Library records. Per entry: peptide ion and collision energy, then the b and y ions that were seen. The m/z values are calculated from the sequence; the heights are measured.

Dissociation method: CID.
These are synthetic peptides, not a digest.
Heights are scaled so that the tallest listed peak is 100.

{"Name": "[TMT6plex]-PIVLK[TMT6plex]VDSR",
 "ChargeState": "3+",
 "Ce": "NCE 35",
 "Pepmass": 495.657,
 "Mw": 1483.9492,
 "ions": [[175.119,1,"y1"],[262.151,38,"y2"],[440.307,1,"b2"],[505.362,2,"b5++"],[539.375,1,"b3"],[554.897,2,"b6++"],[612.410,100,"b7++"],[655.926,2,"b8++"]]}

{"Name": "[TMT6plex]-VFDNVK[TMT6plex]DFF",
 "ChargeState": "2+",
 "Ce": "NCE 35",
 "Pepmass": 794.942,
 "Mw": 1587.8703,
 "ions": [[329.239,6,"b1"],[476.307,3,"b2"],[581.355,5,"b6++"],[591.334,31,"b3"],[630.827,2,"y8++"],[638.869,100,"b7++"],[705.377,4,"b4"],[712.403,17,"b8++"],[785.440,5,"y4"],[804.445,2,"b5"],[884.508,2,"y5"],[998.551,23,"y6"],[1113.578,4,"y7"],[1260.646,10,"y8"]]}

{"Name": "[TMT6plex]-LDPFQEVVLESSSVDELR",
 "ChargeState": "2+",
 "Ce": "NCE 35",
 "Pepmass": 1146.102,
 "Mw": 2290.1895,
 "ions": [[343.254,5,"b1"],[417.246,9,"y3"],[458.281,67,"b2"],[532.273,2,"y4"],[702.402,5,"b4"],[718.373,3,"y6"],[805.405,3,"y7"],[830.461,7,"b5"],[892.437,20,"y8"],[917.465,1,"y16++"],[959.504,17,"b6"],[1021.480,12,"y9"],[1058.572,17,"b7"],[1134.564,9,"y10"],[1157.640,11,"b8"],[1233.632,12,"y11"],[1270.724,12,"b9"],[1332.701,11,"y12"],[1399.767,16,"b10"],[1461.743,8,"y13"],[1486.799,2,"b11"],[1573.831,3,"b12"],[1589.802,4,"y14"],[1660.863,3,"b13"],[1833.923,100,"y16"],[1874.958,13,"b15"],[1948.950,8,"y17"]]}

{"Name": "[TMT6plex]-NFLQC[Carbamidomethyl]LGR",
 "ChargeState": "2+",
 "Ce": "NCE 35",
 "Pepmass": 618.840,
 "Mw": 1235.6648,
 "ions": [[175.119,6,"y1"],[232.140,6,"y2"],[317.160,2,"y5++"],[344.213,57,"b1"],[345.224,20,"y3"],[491.282,71,"b2"],[505.255,46,"y4"],[604.366,83,"b3"],[633.314,29,"y5"],[732.424,97,"b4"],[746.398,58,"y6"],[892.455,57,"b5"],[893.466,100,"y7"],[1005.539,42,"b6"],[1062.560,54,"b7"]]}

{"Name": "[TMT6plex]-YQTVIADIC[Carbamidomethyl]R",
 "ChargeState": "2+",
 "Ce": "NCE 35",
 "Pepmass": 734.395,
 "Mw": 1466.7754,
 "ions": [[335.150,3,"y2"],[393.234,13,"b1"],[448.234,84,"y3"],[474.253,1,"y8++"],[521.292,15,"b2"],[563.261,5,"y4"],[622.340,16,"b3"],[634.298,10,"y5"],[721.408,27,"b4"],[747.382,13,"y6"],[834.492,24,"b5"],[846.450,12,"y7"],[905.529,14,"b6"],[947.498,18,"y8"],[1020.556,100,"b7"],[1075.556,16,"y9"],[1133.640,9,"b8"],[1293.671,7,"b9"]]}

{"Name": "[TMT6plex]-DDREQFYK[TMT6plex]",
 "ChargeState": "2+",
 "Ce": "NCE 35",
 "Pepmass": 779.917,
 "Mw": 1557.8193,
 "ions": [[345.197,8,"b1"],[376.276,13,"y1"],[460.224,13,"b2"],[539.339,3,"y2"],[550.309,44,"y6++"],[592.283,2,"b7++"],[607.822,100,"y7++"],[616.325,2,"b3"],[686.407,4,"y3"],[745.368,2,"b4"],[814.466,4,"y4"],[873.426,3,"b5"],[943.509,4,"y5"],[1020.495,3,"b6"],[1099.610,8,"y6"],[1183.558,4,"b7"],[1214.637,7,"y7"]]}

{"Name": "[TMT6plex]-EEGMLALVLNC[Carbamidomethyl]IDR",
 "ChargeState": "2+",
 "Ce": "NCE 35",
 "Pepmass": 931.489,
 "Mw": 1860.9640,
 "ions": [[290.146,1,"y2"],[359.213,21,"b1"],[403.230,2,"y3"],[488.255,36,"b2"],[501.774,1,"y8++"],[545.277,30,"b3"],[563.261,8,"y4"],[676.317,64,"b4"],[677.304,31,"y5"],[789.401,67,"b5"],[790.388,63,"y6"],[860.439,100,"b6"],[889.456,44,"y7"],[973.523,87,"b7"],[1002.540,43,"y8"],[1072.591,72,"b8"],[1073.577,92,"y9"],[1185.675,25,"b9"],[1186.661,54,"y10"],[1299.718,11,"b10"],[1317.702,12,"y11"],[1374.723,53,"y12"],[1459.749,4,"b11"],[1503.766,31,"y13"],[1572.833,3,"b12"],[1687.860,48,"b13"]]}

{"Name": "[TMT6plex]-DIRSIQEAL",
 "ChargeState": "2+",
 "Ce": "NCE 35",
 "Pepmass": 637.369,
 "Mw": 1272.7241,
 "ions": [[345.197,35,"b1"],[351.211,2,"b4++"],[407.753,3,"b5++"],[408.732,1,"y7++"],[458.281,6,"b2"],[460.240,1,"y4"],[471.782,20,"b6++"],[536.303,100,"b7++"],[571.822,48,"b8++"],[573.324,3,"y5"],[614.382,8,"b3"],[701.414,2,"b4"],[814.498,3,"b5"],[816.457,5,"y7"],[929.541,42,"y8"],[942.557,3,"b6"],[1071.600,4,"b7"]]}